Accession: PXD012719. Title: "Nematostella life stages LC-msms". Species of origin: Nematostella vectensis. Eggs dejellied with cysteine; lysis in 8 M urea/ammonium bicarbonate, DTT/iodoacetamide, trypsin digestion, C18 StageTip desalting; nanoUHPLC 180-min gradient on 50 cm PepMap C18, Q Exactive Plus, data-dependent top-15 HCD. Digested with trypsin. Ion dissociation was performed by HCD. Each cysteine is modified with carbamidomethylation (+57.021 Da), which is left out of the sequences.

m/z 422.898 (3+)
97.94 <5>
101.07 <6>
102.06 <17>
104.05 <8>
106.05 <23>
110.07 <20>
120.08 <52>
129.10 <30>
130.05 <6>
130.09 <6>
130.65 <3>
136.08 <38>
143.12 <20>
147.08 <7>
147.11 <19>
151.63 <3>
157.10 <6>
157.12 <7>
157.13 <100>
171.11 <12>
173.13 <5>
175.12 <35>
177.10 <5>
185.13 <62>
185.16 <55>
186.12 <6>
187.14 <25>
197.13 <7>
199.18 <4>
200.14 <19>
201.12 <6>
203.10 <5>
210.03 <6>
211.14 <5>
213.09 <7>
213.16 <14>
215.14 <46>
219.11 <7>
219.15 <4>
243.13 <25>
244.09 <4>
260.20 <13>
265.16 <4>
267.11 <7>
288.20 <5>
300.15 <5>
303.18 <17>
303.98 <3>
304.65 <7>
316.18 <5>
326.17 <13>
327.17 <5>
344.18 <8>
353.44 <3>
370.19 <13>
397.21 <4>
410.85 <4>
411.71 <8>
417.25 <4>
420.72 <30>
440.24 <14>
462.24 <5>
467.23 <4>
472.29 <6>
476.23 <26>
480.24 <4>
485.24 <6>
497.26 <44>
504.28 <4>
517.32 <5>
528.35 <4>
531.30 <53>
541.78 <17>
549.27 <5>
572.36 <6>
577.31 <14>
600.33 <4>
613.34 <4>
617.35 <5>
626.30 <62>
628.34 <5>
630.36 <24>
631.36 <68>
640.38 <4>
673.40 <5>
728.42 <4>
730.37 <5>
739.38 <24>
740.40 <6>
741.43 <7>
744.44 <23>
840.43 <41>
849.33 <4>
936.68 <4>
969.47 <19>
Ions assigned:
175.12  y1 +R
303.18  y2 +Q
440.24  y3 +H
497.26  y4 +G
626.30  y5 +E
739.38  y6 +L
370.19  y6 2+
840.43  y7 +T
420.72  y7 2+
969.47  y8 +E
485.24  y8 2+
541.78  y9 2+ +L
577.31  y10 2+ +A
185.13  b2 +IA
304.65  y5-H2O 2+
411.71  y7-H2O 2+
476.23  y8-H2O 2+
157.13  a2
326.17  internal LET-H2O
344.18  internal LET
101.07  imm Q
102.06  imm E
110.07  imm H
Possible sequences: {"IALETLEGHQR": "very high"}
PTMs: none
Intensity explained: 42%
Bonds covered: 10 of 10
From protein: Band 7 domain-containing protein (NEMVEDRAFT_v1g160746, A7RMZ4)
Residues: 101-111
Species: Nematostella vectensis
Cleavage: one end was not made by the enzyme
Stretches of unproven order: none